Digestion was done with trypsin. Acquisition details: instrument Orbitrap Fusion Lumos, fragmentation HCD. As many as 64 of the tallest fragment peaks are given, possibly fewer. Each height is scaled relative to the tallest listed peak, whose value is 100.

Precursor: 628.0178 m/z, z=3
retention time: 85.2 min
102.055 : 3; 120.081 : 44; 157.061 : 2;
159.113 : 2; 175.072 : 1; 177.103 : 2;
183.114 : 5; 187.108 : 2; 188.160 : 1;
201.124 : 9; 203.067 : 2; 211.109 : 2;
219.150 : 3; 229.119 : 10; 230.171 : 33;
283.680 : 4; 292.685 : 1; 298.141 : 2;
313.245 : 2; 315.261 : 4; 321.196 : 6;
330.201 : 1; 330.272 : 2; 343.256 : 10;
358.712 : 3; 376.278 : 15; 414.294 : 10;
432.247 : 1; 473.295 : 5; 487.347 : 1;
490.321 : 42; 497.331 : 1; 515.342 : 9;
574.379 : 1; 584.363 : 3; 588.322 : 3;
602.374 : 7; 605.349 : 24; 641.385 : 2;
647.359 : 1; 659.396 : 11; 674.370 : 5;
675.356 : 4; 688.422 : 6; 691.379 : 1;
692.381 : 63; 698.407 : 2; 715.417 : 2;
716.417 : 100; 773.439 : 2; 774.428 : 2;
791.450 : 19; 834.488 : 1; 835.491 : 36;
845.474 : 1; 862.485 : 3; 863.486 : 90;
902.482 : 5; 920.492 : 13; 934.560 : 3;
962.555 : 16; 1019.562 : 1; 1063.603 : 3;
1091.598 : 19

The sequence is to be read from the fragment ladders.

For the precursor at m/z 628.0178 in charge state 3+, the neutral mass is 1881.032 Da.

y ions, from the C-terminus, starting at water plus a proton (19.018):
y1 376.278: +357.260 = K(+229.16)
y2 490.321: +114.043 = N
y3 605.349: +115.028 = D
y4 692.381: +87.032 = S
y5 791.450: +99.069 = V
y6 920.492: +129.042 = E
y7 1019.562: +99.070 = V
MH+ exceeds the last y ion by 862.48, corresponding to residues not identified by this step

b series, read from the N-terminus, starting from a proton (1.007):
b1 343.256: +342.249 = L/I with the terminal +229.16
b2 414.294: +71.038 = A
b3 515.342: +101.048 = T
b4 602.374: +87.032 = S
b5 659.396: +57.022 = G
b6 716.417: +57.021 = G
b7 863.486: +147.069 = F
b8 962.555: +99.069 = V
b9 1091.598: +129.043 = E

The peptide that matches is [TMT6plex]-IATSGGFVEVSDNK[TMT6plex], with a calculated mass of 1881.025 Da. Note that the steps do not separate L from I.

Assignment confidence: 99%
Peak annotations: b6 = 716.42, b7 = 863.49, y4 = 692.38, imm(F) = 120.08, y2 = 490.32, a7 = 835.49, intact tag = 230.17, y3 = 605.35, y5 = 791.45, b9 = 1091.60, b8 = 962.56, y1 = 376.28, y6 = 920.49, b5 = 659.40, b1 = 343.26, int. VE = 229.12, b2 = 414.29, int. VE-CO = 201.12, b3 = 515.34, b4 = 602.37, a6 = 688.42, y6-H2O = 902.48, y2-NH3 = 473.30, y4-H2O = 674.37, a1 = 315.26, y4-NH3 = 675.36, a8 = 934.56, b4-H2O = 584.36, a9 = 1063.60, imm(E) = 102.06, y3-NH3 = 588.32, int. SD = 203.07, b6-H2O = 698.41, int. VS = 187.11, b5-H2O = 641.39, int. VS-CO = 159.11, y5-H2O = 773.44, y5-NH3 = 774.43, int. VE-H2O = 211.11, b3-H2O = 497.33, b7-H2O = 845.47, int. SD-CO = 175.07, y7 = 1019.56, a4 = 574.38, a3 = 487.35